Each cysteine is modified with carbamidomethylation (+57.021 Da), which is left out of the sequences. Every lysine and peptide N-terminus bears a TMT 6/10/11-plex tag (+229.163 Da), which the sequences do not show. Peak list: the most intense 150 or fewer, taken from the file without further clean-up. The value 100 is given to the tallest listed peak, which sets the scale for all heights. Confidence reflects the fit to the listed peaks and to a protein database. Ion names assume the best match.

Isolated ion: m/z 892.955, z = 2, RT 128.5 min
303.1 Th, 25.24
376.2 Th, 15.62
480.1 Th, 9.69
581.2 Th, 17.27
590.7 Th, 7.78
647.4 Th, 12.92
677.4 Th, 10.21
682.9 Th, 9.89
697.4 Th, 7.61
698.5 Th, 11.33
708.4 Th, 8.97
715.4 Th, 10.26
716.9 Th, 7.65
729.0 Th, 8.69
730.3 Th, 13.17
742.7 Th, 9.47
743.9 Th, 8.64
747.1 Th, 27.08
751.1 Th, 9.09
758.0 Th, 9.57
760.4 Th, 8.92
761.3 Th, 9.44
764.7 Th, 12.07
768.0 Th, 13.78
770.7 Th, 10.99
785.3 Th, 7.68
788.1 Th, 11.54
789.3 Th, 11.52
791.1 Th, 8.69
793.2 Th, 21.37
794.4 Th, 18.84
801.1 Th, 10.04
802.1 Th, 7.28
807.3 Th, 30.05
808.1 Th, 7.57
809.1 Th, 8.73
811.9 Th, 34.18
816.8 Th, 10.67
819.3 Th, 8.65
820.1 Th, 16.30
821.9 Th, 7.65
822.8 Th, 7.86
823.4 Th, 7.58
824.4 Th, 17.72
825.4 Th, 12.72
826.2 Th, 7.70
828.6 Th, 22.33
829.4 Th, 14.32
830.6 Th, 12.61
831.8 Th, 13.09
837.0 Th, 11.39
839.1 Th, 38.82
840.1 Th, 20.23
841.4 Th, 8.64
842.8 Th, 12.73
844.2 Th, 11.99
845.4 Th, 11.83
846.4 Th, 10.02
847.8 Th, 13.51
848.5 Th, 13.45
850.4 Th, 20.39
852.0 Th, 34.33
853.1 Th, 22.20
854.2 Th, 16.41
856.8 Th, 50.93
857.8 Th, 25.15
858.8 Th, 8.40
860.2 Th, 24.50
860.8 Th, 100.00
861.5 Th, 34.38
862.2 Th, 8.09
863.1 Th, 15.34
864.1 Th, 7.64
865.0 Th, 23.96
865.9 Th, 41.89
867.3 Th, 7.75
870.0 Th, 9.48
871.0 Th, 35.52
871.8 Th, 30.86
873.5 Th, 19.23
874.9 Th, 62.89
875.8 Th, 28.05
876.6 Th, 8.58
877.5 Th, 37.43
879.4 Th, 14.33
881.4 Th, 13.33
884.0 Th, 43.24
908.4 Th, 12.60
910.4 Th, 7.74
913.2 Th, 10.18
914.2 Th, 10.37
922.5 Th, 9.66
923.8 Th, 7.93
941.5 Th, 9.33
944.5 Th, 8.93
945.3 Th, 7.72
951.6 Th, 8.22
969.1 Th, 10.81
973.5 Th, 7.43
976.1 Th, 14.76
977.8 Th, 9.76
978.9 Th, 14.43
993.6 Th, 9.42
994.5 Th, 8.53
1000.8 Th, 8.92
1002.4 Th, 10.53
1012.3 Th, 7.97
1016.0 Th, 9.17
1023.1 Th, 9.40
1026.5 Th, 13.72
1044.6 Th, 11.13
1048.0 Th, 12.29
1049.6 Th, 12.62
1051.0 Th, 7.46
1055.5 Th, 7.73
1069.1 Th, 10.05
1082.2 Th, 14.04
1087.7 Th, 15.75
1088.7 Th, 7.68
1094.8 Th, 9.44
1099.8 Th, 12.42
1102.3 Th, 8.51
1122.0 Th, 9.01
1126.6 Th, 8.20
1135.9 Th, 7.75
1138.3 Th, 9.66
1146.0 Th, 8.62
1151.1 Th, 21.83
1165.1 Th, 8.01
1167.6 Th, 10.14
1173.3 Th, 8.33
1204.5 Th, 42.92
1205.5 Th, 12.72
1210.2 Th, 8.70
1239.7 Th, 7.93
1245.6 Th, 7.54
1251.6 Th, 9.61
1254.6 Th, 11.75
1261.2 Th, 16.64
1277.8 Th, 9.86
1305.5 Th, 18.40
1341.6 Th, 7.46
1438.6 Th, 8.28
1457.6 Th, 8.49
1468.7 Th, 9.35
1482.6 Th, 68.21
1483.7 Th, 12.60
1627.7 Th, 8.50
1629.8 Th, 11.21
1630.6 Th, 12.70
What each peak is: 303.1 = y2 | 730.3 = y6 | 877.5 = y7 | 1204.5 = y10 | 1305.5 = y11 | 1468.7 = y12 | 480.1 = b2 | 581.2 = b3 | 807.3 = b5 | 908.4 = b6 | 1055.5 = b7 | 1126.6 = b8 | 1254.6 = b9 | 1482.6 = b11 | 884.0 = p-H2O 2+ | 1205.5 = y10 isotope | 1483.7 = b11 isotope
Ranking:
1. SYTPETFAQLDQR - 0.99
Chemical formula: C76[13C]4H122N19[15N]O26 | Bonds covered: 9 of 12 | Protein match: 5-oxoprolinase (Oplah, Q8K010) | Protein positions: 538-550 | Protein's organism: Mus musculus | Neutral mass: 1783.895 Da | Peptide ends: one end was not made by the enzyme | Order not shown by the fragments: P4-E5, L10-D11, Q12-R13

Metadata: Sampled organism(s): Mus musculus. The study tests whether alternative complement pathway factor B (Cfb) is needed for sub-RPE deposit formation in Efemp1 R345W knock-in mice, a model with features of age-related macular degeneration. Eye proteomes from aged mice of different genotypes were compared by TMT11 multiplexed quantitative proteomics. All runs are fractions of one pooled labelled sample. Protein cleavage by trypsin. The measurements used Orbitrap Fusion Lumos as the mass spectrometer and CID for fragmentation. Fragment m/z values are accurate only to about 0.5.